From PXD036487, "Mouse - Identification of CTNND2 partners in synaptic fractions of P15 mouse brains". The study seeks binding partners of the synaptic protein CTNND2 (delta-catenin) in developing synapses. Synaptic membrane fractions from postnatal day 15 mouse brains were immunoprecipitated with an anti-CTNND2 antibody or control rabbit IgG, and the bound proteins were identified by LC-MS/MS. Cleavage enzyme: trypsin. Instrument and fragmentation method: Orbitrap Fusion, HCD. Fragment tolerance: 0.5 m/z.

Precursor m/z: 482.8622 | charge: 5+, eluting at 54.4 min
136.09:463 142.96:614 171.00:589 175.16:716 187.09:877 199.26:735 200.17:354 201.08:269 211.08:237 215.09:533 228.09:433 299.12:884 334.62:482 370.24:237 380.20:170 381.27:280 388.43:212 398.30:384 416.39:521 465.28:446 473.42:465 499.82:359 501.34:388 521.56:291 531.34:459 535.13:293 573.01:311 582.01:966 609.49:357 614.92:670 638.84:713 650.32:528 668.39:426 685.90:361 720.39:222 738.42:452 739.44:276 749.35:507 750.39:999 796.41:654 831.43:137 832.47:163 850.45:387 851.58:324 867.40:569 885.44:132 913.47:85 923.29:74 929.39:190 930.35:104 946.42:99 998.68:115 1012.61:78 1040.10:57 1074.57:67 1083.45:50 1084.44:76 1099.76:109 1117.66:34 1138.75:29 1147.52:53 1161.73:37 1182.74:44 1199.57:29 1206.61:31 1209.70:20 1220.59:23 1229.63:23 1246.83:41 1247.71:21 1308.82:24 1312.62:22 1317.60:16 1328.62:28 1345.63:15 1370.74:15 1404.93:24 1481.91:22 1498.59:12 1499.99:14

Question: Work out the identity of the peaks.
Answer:
| m/z | ion |
|---|---|
| 136.09 | imm. Y |
| 175.16 | y1 |
| 211.08 | b2-17 |
| 228.09 | b2 |
| 299.12 | b3 |
| 370.24 | a4 |
| 380.20 | b4-18 |
| 381.27 | b4-17 |
| 398.30 | b4 or y3-18 |
| 416.39 | y3 |
| 473.42 | y7^2+ |
| 531.34 | y4 |
| 582.01 | y14^3+ |
| 638.84 | y16^3+ |
| 668.39 | y5 |
| 720.39 | b8-18 |
| 738.42 | b8 |
| 739.44 | b8 13C |
| 831.43 | y6 |
| 1074.57 | y8 |

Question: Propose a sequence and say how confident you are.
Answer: {"VQAVVAVARELEAENYHDIKR": "99%"}

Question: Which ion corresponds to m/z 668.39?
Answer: For m/z 668.39, the assignment is y5: the last 5 residues (HDIKR), charge 1+.

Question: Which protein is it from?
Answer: Spectrin beta chain, non-erythrocytic 1 (Sptbn1, Q62261), residues 478 to 498.

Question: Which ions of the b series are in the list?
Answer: b2, b3 and b8.